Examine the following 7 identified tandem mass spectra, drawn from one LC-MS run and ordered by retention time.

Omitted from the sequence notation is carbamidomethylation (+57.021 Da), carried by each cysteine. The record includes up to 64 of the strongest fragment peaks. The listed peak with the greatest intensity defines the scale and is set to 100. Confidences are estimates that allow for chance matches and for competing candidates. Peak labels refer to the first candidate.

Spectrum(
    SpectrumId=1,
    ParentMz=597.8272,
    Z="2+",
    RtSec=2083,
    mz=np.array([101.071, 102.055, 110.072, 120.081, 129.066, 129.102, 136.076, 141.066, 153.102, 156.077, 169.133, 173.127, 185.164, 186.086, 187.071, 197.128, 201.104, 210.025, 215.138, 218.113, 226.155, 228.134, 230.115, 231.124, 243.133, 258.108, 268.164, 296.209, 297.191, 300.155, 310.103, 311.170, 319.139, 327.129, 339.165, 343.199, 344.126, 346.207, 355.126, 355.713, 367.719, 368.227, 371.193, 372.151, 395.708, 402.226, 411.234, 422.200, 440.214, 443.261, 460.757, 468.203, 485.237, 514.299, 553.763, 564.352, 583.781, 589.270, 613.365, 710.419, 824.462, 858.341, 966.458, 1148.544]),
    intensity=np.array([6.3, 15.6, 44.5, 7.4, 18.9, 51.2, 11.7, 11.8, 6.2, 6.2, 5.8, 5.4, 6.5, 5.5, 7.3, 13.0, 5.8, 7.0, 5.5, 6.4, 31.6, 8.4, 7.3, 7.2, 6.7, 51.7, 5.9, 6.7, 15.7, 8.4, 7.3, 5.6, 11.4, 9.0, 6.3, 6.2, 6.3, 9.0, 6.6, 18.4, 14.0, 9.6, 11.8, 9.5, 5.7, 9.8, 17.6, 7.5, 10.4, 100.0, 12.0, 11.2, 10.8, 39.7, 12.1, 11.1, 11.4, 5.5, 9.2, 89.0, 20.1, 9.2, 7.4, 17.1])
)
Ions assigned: [(218.113, "y2 +AQ"), (346.207, "y3 +K"), (443.261, "y4 +P"), (514.299, "y5 +A"), (613.365, "y6 +V"), (710.419, "y7 +P"), (355.713, "y7(2+)"), (824.462, "y8 +N"), (129.066, "b2 +AG"), (258.108, "b3 +E"), (371.193, "b4 +L"), (485.237, "b5 +N"), (101.071, "a2"), (230.115, "a3"), (343.199, "a4"), (169.133, "int PV-28"), (187.071, "int GE"), (197.128, "int PV"), (215.138, "int EL-28"), (226.155, "int PK"), (228.134, "int LN"), (243.133, "int EL"), (268.164, "int PVA"), (297.191, "int APK"), (300.155, "int GEL"), (311.170, "int NPV"), (368.227, "int APKA"), (564.352, "int PVAPKA"), (102.055, "immonium E")]
Call: AGELNPVAPKAQ
Confidence: high, 99%
Formula: C52H87N15O17
Intensity explained: 59%
Protein match: AP-3 complex subunit delta-1 (AP3D1, O14617)

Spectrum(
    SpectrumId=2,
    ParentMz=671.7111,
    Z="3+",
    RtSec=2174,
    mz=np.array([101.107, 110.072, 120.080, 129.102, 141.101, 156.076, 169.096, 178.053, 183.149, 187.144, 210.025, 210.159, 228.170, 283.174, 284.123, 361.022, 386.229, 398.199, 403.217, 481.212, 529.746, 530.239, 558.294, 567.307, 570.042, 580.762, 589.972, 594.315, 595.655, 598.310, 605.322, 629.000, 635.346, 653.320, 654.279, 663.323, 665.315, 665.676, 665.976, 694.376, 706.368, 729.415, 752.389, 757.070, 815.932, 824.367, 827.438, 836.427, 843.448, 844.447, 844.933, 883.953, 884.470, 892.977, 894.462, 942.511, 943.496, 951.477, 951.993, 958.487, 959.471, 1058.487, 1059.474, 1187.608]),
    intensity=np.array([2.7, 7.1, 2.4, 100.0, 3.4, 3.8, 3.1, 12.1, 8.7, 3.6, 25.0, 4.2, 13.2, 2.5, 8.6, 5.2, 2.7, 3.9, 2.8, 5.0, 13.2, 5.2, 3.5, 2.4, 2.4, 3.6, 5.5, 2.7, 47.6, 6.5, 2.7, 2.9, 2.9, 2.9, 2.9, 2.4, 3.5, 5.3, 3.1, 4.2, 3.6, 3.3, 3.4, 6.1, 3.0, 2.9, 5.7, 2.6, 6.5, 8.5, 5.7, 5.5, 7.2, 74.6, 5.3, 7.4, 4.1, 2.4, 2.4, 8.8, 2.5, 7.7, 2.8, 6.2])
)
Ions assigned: [(403.217, "y4"), (729.415, "y7 +GIR"), (843.448, "y8 +N"), (958.487, "y9 +D"), (1187.608, "y11 +TK"), (594.315, "y11(2+)"), (694.376, "y13(2+) +TV"), (815.932, "y15(2+) +KD"), (844.447, "y16(2+) +G"), (892.977, "y17(2+) +P"), (595.655, "y17(3+)"), (942.511, "y18(2+) +V"), (228.170, "b2 +KV"), (635.346, "y12-17(2+)"), (883.953, "y17-18(2+)"), (884.470, "y17-17(2+)"), (210.159, "b2-18"), (101.107, "a1"), (283.174, "int PGK"), (398.199, "int PGKD")]
Call: KVPGKDTVTKDNGIRPSSL isolated at M+1
Confidence: high, 99%
Formula: C86H150N26O29
Intensity explained: 41%
Protein match: Trifunctional enzyme subunit beta, mitochondrial (HADHB, P55084)

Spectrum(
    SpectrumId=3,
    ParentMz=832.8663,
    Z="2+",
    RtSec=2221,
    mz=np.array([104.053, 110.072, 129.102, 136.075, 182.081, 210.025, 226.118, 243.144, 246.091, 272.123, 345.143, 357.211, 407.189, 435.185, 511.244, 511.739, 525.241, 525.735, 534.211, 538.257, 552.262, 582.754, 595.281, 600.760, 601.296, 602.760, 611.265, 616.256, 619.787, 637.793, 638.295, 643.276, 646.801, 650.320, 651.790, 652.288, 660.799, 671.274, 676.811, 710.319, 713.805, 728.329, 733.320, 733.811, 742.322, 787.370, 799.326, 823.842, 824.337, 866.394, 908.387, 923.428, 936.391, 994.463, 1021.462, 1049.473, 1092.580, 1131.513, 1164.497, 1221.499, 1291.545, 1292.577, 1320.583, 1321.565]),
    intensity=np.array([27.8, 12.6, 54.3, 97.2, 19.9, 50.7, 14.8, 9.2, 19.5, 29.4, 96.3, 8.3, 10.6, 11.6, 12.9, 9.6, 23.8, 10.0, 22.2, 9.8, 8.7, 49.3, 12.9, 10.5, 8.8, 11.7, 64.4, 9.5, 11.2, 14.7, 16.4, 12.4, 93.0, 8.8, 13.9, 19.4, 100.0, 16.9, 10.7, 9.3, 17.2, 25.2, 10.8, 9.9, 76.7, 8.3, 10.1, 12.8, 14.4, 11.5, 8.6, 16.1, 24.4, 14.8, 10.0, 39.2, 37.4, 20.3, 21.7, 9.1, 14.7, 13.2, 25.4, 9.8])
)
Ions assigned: [(182.081, "y1 +Y"), (345.143, "y2 +Y"), (616.256, "y5 +N[Deamidated]GV"), (866.394, "y7 +HL"), (923.428, "y8 +G"), (994.463, "y9 +A"), (1131.513, "y10 +H"), (1291.545, "y11 +C"), (710.319, "y12(2+) +K"), (246.091, "b2 +MN"), (534.211, "b4 +KC"), (671.274, "b5 +H"), (742.322, "b6 +A"), (799.326, "b7 +G"), (936.391, "b8 +H"), (1049.473, "b9 +L"), (525.241, "b9(2+)"), (1164.497, "b10 +N[Deamidated]"), (582.754, "b10(2+)"), (611.265, "b11(2+) +G"), (1320.583, "b12 +V"), (660.799, "b12(2+)"), (602.760, "b11-17(2+)"), (651.790, "b12-18(2+)"), (652.288, "b12-17(2+)"), (733.320, "b13-18(2+)"), (733.811, "b13-17(2+)"), (643.276, "a5"), (243.144, "int NK"), (272.123, "int N[Deamidated]GV"), (435.185, "int N[Deamidated]GVY"), (104.053, "immonium M"), (110.072, "immonium H"), (136.075, "immonium Y")]
Call: MNKCHAGHLN[Deamidated]GVYY
Confidence: high, 99%
Formula: C72H105N21O21S2
Intensity explained: 64%
Protein match: Fibrinogen gamma chain (FGG, P02679)

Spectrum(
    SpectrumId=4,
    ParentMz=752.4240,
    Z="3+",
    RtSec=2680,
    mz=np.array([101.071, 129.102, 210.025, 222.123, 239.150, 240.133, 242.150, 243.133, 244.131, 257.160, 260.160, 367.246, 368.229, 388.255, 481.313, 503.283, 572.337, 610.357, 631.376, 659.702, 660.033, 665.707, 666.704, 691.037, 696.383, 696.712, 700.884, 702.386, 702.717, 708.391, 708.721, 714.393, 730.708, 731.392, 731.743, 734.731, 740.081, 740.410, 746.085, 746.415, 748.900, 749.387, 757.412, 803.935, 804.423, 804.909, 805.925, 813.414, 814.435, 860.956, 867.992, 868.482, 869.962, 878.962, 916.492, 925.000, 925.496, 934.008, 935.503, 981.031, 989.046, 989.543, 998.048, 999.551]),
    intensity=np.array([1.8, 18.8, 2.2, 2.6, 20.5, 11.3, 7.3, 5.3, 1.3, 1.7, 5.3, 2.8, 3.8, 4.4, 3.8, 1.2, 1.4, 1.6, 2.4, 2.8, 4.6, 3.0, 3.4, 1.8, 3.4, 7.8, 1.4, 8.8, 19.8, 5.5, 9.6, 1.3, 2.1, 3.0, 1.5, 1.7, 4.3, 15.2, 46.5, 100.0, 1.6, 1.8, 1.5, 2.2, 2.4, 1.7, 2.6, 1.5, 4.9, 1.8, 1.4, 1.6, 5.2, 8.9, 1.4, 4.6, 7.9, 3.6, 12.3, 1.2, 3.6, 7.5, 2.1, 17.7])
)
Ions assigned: [(260.160, "y2 +QL"), (388.255, "y3 +K"), (503.283, "y4 +D"), (631.376, "y5 +K"), (746.415, "y6 +D"), (572.337, "y9(2+) +QLR"), (700.884, "y11(2+) +QE"), (757.412, "y12(2+) +L"), (814.435, "y13(2+) +N"), (878.962, "y14(2+) +E"), (935.503, "y15(2+) +I"), (999.551, "y16(2+) +K"), (666.704, "y16(3+)"), (257.160, "b2 +QK"), (934.008, "b15(2+)"), (998.048, "b16(2+) +K"), (242.150, "y2-18"), (243.133, "y2-17"), (748.900, "y12-17(2+)"), (805.925, "y13-17(2+)"), (869.962, "y14-18(2+)"), (239.150, "b2-18"), (240.133, "b2-17"), (367.246, "b3-18"), (368.229, "b3-17"), (481.313, "b4-17"), (610.357, "b5-17"), (803.935, "b13-17(2+)"), (867.992, "b14-17(2+)"), (925.000, "b15-18(2+)"), (925.496, "b15-17(2+)"), (989.046, "b16-18(2+)"), (989.543, "b16-17(2+)"), (101.071, "a1"), (746.085, "precursor-18(3+)")]
Call: QKKIENLQEQLRDKDKQL isolated at M+1
Confidence: high, 99%
Formula: C96H168N30O32
Intensity explained: 70%
Protein match: ERC protein 2 (ERC2, O15083)

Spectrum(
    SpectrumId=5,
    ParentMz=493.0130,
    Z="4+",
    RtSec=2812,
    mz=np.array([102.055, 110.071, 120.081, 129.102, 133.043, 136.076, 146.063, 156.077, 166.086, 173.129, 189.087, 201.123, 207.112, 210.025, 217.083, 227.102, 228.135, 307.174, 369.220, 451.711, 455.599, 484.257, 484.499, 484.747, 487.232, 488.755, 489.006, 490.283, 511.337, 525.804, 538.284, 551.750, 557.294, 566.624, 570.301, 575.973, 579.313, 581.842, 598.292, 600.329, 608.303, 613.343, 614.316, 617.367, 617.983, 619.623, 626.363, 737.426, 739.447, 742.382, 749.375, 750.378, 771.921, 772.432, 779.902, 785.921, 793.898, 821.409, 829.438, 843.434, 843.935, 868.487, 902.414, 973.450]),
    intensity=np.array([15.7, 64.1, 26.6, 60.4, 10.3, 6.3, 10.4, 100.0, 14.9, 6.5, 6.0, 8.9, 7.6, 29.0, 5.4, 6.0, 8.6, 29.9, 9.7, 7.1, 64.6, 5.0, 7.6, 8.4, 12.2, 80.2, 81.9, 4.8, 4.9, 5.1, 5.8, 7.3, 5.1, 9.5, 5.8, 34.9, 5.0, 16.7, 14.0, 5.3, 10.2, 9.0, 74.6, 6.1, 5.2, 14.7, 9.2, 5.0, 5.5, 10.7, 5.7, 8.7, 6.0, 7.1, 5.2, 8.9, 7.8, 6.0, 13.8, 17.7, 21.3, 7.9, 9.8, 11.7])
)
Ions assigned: [(156.077, "y1 +H"), (613.343, "y5"), (307.174, "y5(2+)"), (742.382, "y6 +E"), (902.414, "y7 +C"), (451.711, "y7(2+)"), (973.450, "y8 +A"), (487.232, "y8(2+)"), (551.750, "y9(2+) +E"), (538.284, "y13(3+)"), (575.973, "y14(3+) +I"), (614.316, "y15(3+) +D"), (227.102, "b2-17"), (737.426, "b6-17"), (369.220, "b6-17(2+)"), (490.283, "b8-17(2+)"), (525.804, "b9-17(2+)"), (488.755, "precursor-17(4+)"), (173.129, "int TV-28"), (201.123, "int TV"), (511.337, "int IRLQ"), (102.055, "immonium E"), (110.071, "immonium H"), (133.043, "immonium C(cam)"), (489.006, "precursor-17(4+) 13C")]
Call: KDIRLQLEACETRTVH
Confidence: high, 99%
Formula: C82H141N27O27S
Intensity explained: 56%
Protein match: Plectin (PLEC, Q15149)

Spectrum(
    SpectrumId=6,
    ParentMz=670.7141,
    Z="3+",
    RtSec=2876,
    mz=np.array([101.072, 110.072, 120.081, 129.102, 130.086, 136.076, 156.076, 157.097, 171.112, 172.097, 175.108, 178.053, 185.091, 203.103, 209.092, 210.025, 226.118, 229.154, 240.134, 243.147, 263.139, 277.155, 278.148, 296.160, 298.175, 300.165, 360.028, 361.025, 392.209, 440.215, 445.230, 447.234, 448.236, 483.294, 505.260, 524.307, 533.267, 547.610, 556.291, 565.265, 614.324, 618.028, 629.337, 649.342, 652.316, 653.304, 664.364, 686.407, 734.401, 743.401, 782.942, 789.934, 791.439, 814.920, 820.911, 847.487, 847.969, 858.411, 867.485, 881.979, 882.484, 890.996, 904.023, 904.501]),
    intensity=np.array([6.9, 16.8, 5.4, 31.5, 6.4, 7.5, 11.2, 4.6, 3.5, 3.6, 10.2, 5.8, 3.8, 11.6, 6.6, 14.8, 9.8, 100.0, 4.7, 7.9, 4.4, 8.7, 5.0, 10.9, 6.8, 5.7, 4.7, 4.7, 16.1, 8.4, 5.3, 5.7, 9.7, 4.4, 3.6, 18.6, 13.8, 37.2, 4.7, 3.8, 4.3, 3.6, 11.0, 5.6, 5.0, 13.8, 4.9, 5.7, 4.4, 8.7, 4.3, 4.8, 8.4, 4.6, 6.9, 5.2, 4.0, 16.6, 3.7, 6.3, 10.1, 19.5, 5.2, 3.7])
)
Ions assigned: [(229.154, "y2 +PL"), (524.307, "y5 +PPT"), (867.485, "y8 +SKQ"), (782.942, "y14(2+)"), (847.487, "y15(2+) +E"), (904.023, "y16(2+) +I"), (203.103, "b2 +TT"), (445.230, "b4 +IE"), (686.407, "b6 +KI"), (890.996, "b16(2+)"), (185.091, "b2-18"), (298.175, "b3-18"), (556.291, "b5-17"), (734.401, "b13-18(2+)"), (881.979, "b16-18(2+)"), (882.484, "b16-17(2+)"), (175.108, "a2"), (278.148, "int PPT-18"), (296.160, "int PPT"), (101.072, "immonium Q")]
Call: TTIEKIKAEQSKQPPTPL isolated at M+1
Confidence: fairly high, 90%
Formula: C89H153N23O29
Intensity explained: 40%
Protein match: Spectrin beta chain, non-erythrocytic 4 (SPTBN4, Q9H254)

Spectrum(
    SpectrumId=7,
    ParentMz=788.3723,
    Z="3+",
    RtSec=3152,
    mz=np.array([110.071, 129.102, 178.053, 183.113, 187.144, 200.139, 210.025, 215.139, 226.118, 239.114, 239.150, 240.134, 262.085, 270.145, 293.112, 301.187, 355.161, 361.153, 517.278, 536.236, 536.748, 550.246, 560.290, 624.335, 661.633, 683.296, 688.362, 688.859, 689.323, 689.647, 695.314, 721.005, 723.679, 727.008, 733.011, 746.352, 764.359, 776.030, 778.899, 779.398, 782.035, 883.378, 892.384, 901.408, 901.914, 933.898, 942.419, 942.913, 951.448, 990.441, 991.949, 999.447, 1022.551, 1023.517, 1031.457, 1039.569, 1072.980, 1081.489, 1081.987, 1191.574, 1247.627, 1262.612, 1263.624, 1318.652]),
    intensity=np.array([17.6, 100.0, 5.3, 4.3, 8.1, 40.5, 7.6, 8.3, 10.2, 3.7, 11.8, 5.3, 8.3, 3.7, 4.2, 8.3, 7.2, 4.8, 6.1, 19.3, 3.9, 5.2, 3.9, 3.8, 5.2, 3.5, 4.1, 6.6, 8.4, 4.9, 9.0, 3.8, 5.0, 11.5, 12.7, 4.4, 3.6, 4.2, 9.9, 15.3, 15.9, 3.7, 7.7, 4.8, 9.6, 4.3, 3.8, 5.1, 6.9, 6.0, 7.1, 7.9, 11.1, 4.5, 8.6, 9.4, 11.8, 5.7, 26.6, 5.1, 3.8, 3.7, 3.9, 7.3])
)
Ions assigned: [(517.278, "y4"), (1191.574, "y10"), (1262.612, "y11 +A"), (901.408, "y16(2+)"), (1081.489, "y19(2+) +TCV"), (200.139, "b2 +AK"), (301.187, "b3 +T"), (560.290, "b5 +CV"), (746.352, "b7 +AD"), (550.246, "b10(2+) +ESH"), (942.419, "y17-17(2+)"), (1072.980, "y19-17(2+)"), (183.113, "b2-17"), (782.035, "precursor-17(3+)"), (361.153, "int TCV"), (110.071, "immonium H"), (901.914, "y16(2+) 13C"), (942.913, "y17-17(2+) 13C"), (1081.987, "y19(2+) 13C"), (1263.624, "y11 13C")]
Call: AKTCVADESHAGCEKSLHTLF isolated at M+2
Confidence: fairly high, 90%
Formula: C99H157N29O34S2
Intensity explained: 32%
Protein match: Albumin (ALB, P02769)

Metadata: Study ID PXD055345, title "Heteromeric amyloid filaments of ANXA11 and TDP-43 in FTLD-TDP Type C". The sample comes from Homo sapiens. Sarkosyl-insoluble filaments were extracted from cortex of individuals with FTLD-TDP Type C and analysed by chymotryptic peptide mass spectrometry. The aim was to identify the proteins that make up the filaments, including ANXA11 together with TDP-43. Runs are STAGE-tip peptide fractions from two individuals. The sample: material: prefrontal cortex, sarkosyl-insoluble filament extract; clinical group: FTLD-TDP type C; extract: sarkosyl-insoluble, chymotrypsin digest; fraction: 3. The digestion used chymotrypsin. Spectra from Q Exactive Plus, fragmentation method HCD.